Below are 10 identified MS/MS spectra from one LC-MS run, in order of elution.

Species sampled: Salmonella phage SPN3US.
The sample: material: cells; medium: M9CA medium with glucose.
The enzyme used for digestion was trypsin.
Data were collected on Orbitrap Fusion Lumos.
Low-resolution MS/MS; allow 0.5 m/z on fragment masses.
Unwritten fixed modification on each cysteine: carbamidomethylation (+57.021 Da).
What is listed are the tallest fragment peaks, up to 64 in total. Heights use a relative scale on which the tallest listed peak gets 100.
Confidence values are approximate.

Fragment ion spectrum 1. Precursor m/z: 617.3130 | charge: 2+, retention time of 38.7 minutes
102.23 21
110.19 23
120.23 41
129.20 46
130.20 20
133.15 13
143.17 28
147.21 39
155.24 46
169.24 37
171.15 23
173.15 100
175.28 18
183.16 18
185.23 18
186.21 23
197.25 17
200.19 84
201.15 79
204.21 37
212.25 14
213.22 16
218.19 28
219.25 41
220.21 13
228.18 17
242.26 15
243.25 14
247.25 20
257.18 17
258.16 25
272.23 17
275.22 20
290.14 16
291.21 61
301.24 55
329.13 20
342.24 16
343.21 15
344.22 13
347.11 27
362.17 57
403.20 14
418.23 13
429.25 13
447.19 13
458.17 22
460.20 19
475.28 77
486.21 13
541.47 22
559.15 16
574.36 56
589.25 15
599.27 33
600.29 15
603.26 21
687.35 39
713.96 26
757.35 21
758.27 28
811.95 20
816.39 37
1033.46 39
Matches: {"AEGCELVLASGK": "99%"}
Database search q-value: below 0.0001
Order not fixed by the main ion series: A1-E2
Fragment ions: {"173.15": "a2", "475.28": "y5", "291.21": "y3", "362.17": "y4", "574.36": "y6", "129.20": "y1-H2O", "147.21": "y1", "1033.46": "y10", "687.35": "y7", "204.21": "y2", "816.39": "y8", "258.16": "b3", "186.21": "y2-H2O", "458.17": "y5-NH3", "183.16": "b2-H2O", "418.23": "b4"}

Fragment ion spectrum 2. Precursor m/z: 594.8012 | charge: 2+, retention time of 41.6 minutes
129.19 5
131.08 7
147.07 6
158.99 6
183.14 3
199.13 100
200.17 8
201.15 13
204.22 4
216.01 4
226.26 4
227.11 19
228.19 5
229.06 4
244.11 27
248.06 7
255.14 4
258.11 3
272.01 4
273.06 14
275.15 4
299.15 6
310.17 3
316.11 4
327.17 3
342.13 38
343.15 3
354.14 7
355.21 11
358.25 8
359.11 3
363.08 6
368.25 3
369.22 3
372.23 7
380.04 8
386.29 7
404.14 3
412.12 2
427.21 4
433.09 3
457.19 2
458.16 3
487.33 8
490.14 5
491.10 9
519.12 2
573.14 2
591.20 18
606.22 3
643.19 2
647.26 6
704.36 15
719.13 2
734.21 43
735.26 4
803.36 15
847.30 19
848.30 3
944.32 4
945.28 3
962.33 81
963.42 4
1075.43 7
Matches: {"LIDISCDQPK": "99%"}
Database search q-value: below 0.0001
Order not fixed by the main ion series: none
Fragment ions: {"199.13": "a2", "962.33": "y8", "734.21": "y6", "342.13": "b3", "244.11": "y2", "227.11": "b2", "847.30": "y7", "355.21": "y3-NH3", "487.33": "y4", "372.23": "y3", "1075.43": "y9", "354.14": "y3-H2O", "147.07": "y1", "647.26": "y5", "735.26": "y6 isotope", "963.42": "y8 isotope", "427.21": "a4", "944.32": "y8-H2O", "848.30": "y7 isotope"}

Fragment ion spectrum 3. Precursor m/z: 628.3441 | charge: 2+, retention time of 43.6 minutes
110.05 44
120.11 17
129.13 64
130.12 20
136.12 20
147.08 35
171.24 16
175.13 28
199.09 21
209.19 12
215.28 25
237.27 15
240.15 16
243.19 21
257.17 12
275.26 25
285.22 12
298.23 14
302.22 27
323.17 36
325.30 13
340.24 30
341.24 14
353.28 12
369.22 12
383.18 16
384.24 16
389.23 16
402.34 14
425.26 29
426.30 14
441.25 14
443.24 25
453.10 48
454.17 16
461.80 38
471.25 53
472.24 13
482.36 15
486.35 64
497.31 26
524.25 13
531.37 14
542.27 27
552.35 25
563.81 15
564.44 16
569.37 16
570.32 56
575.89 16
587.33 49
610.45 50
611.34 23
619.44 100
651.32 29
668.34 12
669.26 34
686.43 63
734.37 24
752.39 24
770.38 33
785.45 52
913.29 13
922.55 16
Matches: {"EGFHVVTPNKK": "99%"}
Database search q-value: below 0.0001
Order not fixed by the main ion series: G2-F3
Fragment ions: {"619.44": "p-H2O++", "486.35": "y4", "129.13": "y1-H2O", "686.43": "y6", "570.32": "b5", "471.25": "b4", "785.45": "y7", "587.33": "y5", "110.05": "imm H", "461.80": "y8++", "147.08": "y1", "669.26": "b6", "770.38": "b7", "651.32": "b6-H2O", "542.27": "a5", "443.24": "a4", "275.26": "y2", "552.35": "b5-H2O", "752.39": "b7-H2O", "120.11": "imm F", "389.23": "y3", "569.37": "y5-H2O", "922.55": "y8", "563.81": "y10++", "472.24": "b4 isotope", "257.17": "y2-H2O"}

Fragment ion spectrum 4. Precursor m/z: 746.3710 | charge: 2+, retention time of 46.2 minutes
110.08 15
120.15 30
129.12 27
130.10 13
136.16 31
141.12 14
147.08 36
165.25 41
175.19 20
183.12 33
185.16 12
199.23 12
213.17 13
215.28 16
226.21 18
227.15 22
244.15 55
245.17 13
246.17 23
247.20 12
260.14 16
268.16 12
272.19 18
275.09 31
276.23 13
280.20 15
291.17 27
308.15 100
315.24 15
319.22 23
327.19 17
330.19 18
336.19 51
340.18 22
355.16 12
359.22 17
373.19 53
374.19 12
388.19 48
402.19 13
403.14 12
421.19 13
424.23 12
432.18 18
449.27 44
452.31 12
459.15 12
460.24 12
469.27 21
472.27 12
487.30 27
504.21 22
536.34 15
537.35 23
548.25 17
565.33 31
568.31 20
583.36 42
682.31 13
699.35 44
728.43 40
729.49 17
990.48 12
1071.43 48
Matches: {"FCIPNKEVMPEK": "99%"}
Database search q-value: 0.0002
Order not fixed by the main ion series: F1-C2, P4-V8, P10-E11
Fragment ions: {"308.15": "b2", "373.19": "y3", "1071.43": "y9", "147.08": "y1", "129.12": "y1-H2O", "504.21": "y4", "536.34": "y9++", "421.19": "b3", "374.19": "y3 isotope", "355.16": "y3-H2O"}

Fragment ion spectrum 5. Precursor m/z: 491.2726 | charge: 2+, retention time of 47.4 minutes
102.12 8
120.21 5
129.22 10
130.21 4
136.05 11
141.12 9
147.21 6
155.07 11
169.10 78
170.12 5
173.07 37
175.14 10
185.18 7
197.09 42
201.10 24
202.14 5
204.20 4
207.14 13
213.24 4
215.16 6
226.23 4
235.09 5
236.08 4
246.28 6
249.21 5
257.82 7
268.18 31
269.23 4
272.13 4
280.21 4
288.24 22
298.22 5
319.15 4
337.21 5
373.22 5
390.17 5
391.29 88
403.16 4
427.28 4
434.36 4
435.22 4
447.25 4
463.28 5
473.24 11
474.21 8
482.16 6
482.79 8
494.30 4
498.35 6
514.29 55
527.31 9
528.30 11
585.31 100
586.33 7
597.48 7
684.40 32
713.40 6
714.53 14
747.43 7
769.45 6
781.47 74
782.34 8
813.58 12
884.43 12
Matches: {"AEPVAPELR": "99%"}
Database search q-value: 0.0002
Order not fixed by the main ion series: A1-E2, P6-E7
Fragment ions: {"585.31": "y5", "391.29": "y7++", "781.47": "y7", "514.29": "y4", "173.07": "a2", "684.40": "y6", "201.10": "b2", "288.24": "y2", "175.14": "y1", "782.34": "y7 isotope", "586.33": "y5 isotope", "298.22": "b3", "280.21": "b3-H2O"}

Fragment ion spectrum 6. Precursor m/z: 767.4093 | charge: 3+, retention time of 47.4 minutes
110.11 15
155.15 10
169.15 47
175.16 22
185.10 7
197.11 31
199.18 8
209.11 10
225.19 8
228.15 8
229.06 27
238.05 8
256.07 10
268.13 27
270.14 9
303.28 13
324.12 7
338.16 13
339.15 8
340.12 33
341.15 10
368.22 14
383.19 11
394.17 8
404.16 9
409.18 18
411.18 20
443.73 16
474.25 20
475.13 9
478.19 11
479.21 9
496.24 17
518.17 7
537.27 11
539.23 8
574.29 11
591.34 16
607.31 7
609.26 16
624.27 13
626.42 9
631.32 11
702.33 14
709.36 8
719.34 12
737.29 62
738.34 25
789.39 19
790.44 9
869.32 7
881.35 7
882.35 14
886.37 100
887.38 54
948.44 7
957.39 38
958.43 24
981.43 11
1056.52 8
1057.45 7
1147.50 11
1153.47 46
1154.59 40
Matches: {"ISHASLQPGGQAPVAPSAINAGTR": "99%"}
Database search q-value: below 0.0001
Order not fixed by the main ion series: I1-H3, P8-G10, A21-T23
Fragment ions: {"886.37": "y9", "737.29": "b7", "887.38": "y9 isotope", "1153.47": "y12", "1154.59": "y12 isotope", "957.39": "y10", "738.34": "b7 isotope", "958.43": "y10 isotope", "175.16": "y1", "789.39": "y8", "409.18": "b4", "496.24": "b5", "443.73": "y9++", "609.26": "b6", "591.34": "b6-H2O", "110.11": "imm H", "702.33": "y7", "338.16": "b3", "719.34": "b7-H2O", "1147.50": "b12", "574.29": "b12++", "631.32": "y6", "478.19": "b5-H2O", "404.16": "y4", "790.44": "y8 isotope", "709.36": "a7", "1056.52": "y11", "539.23": "b11++", "869.32": "y9-NH3", "518.17": "y5", "948.44": "b10"}

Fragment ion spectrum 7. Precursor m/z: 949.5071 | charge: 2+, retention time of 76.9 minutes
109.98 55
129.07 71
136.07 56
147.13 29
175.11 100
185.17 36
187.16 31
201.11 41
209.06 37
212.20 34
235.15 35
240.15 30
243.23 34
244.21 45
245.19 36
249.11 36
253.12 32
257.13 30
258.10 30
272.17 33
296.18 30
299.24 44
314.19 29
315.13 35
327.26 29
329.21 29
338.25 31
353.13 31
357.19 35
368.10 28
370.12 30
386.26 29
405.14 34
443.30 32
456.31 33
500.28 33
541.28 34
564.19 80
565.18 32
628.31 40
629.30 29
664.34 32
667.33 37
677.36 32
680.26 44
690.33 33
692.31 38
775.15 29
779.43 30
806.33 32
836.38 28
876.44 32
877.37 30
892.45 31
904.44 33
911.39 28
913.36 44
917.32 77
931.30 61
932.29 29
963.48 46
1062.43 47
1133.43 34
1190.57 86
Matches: {"VTLEQHGAVALFSATTPR": "90%"}
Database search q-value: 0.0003
Order not fixed by the main ion series: V1-T2, G7-A8, F12-T16
Fragment ions: {"175.11": "y1", "1190.57": "y12", "109.98": "imm H", "1062.43": "y10", "963.48": "y9", "201.11": "b2", "272.17": "y2", "690.33": "b6-H2O", "443.30": "b4", "664.34": "y13++", "892.45": "y8", "296.18": "b3-H2O", "779.43": "y7", "314.19": "b3", "836.38": "b8"}

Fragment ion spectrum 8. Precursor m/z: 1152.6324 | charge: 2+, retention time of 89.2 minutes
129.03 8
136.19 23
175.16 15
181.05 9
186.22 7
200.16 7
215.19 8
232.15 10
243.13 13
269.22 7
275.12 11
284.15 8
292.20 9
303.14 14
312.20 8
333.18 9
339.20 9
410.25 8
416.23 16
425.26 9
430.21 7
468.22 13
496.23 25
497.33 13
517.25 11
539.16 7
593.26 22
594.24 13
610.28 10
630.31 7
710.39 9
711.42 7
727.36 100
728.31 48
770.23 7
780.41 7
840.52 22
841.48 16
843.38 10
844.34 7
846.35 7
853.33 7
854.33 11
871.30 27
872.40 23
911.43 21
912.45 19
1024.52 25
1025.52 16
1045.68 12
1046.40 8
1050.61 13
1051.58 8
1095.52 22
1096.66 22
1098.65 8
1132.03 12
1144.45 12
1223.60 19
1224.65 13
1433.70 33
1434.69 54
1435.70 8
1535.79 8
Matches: {"KGFYNCTPIQALALPLTLAGR": "99%"}
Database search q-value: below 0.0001
Order not fixed by the main ion series: K1-G2, P8-I9
Fragment ions: {"727.36": "y7", "728.31": "y7 isotope", "1433.70": "y14", "871.30": "b7", "1024.52": "y10", "496.23": "b4", "136.19": "imm Y", "593.26": "b5-NH3", "1095.52": "y11", "840.52": "y8", "911.43": "y9", "1223.60": "y12", "416.23": "y4", "1025.52": "y10 isotope", "175.16": "y1", "303.14": "y3", "1224.65": "y12 isotope", "468.22": "a4", "854.33": "b7-NH3", "517.25": "y5", "610.28": "b5", "843.38": "a7", "232.15": "y2", "710.39": "y7-NH3", "333.18": "b3", "215.19": "y2-NH3", "186.22": "b2", "853.33": "b7-H2O", "630.31": "y6", "770.23": "b6", "780.41": "b14-H2O++"}

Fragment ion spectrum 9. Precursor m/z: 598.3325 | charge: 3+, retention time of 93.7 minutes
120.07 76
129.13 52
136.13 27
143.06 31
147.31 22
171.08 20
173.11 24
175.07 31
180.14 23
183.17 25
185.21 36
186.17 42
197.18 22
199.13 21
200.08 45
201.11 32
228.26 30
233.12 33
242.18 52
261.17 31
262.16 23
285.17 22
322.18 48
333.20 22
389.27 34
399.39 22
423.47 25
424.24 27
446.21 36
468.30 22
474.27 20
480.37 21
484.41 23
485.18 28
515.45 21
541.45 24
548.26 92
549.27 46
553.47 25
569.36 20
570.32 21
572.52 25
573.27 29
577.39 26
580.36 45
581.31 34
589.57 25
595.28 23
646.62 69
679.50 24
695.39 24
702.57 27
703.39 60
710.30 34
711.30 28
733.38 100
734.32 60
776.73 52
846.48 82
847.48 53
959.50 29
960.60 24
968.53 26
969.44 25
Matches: {"AGLM(ox)LFNAIIGKPEFR": "99%"}
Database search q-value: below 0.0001
Order not fixed by the main ion series: A1-G2, F6-A8, G11-K12, P13-E14
Fragment ions: {"733.38": "y6", "548.26": "y4", "846.48": "y7", "120.07": "imm F", "646.62": "y11++", "734.32": "y6 isotope", "703.39": "y12++", "847.48": "y7 isotope", "129.13": "b2", "242.18": "b3", "776.73": "y13++", "322.18": "y2", "389.27": "b4", "175.07": "y1", "959.50": "y8", "480.37": "y8++", "474.27": "b9++ or a5"}

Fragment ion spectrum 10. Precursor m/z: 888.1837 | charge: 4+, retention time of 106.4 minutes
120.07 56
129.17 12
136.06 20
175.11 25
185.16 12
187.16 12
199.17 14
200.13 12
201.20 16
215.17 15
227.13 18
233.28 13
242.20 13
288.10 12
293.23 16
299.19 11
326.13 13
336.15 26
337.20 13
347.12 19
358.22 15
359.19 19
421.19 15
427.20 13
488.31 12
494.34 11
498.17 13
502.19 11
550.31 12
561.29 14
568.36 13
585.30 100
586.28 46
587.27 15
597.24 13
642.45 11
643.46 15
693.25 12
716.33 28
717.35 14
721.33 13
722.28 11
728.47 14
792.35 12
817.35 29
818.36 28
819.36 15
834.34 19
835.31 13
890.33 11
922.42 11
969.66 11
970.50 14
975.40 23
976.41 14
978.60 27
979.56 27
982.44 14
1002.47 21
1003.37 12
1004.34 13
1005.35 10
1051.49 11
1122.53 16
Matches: {"MGFIEDVETIM(ox)AQIPEGHQTALFSATMPEAIR": "90%"}
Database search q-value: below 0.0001
Order not fixed by the main ion series: M1-F3, I4-D6, E8-I14, P15-L22, S24-A25
Fragment ions: {"585.30": "y5", "120.07": "imm F", "586.28": "y5 isotope", "817.35": "y7", "716.33": "y6", "978.60": "y18++", "336.15": "b3", "175.11": "y1", "975.40": "y9", "359.19": "y3", "1122.53": "y10", "293.23": "y5++", "421.19": "a4", "717.35": "y6 isotope", "976.41": "y9 isotope", "693.25": "b6", "792.35": "b7", "288.10": "y2", "488.31": "y4"}